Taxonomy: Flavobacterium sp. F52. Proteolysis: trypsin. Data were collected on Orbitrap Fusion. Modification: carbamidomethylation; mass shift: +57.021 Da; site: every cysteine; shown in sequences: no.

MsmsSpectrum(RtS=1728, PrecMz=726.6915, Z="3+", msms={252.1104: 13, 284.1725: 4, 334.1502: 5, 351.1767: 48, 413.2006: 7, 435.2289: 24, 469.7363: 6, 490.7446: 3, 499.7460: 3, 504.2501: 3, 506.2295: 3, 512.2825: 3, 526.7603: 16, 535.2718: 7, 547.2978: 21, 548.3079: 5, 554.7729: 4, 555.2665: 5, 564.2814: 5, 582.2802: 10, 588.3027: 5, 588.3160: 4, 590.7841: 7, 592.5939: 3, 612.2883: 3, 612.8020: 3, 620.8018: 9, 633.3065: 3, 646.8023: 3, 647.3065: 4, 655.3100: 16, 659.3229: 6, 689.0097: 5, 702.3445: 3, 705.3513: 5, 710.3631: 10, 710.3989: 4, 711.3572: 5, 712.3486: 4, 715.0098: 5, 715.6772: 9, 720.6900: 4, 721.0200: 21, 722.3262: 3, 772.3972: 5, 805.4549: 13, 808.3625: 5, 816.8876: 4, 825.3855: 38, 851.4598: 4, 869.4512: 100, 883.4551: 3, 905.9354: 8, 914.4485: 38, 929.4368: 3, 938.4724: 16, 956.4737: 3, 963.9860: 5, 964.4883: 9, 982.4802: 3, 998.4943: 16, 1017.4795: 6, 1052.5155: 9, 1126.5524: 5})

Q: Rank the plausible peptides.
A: NHVPVYDLNQEPLM[Oxidation]DIHK
Posterior probability: 0.99

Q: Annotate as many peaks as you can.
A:
284.1725: y2
512.2825: y4
659.3229: y5
772.3972: y6
869.4512: y7
435.2289: y7++
998.4943: y8
499.7460: y8++
1126.5524: y9
620.8018: y10++
914.4485: y15++
963.9860: y16++
252.1104: b2
351.1767: b3
547.2978: b5
710.3631: b6
825.3855: b7
413.2006: b7++
938.4724: b8
469.7363: b8++
1052.5155: b9
526.7603: b9++
590.7841: b10++
655.3100: b11++
805.4549: y7-CH4SO
490.7446: y8-H2O++
554.7729: y9-H2O++
555.2665: y9-NH3++
612.2883: y10-NH3++
905.9354: y15-NH3++
334.1502: b3-NH3
808.3625: b7-NH3
582.2802: b10-NH3++
646.8023: b11-NH3++
720.6900: precursor-H2O+++
721.0200: precursor-NH3+++
588.3027: PVYDL internal
702.3445: PVYDLN internal
647.3065: b11-NH3++ iso1
964.4883: y16++ iso1

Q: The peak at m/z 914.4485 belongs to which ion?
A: m/z 914.4485, ion y15++, the last 15 residues (PVYDLNQEPLMDIHK), charge 2+.

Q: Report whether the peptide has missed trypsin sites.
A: Zero missed sites.

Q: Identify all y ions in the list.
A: y2, y4, y5, y6, y7, y8, y9, y10, y15 and y16.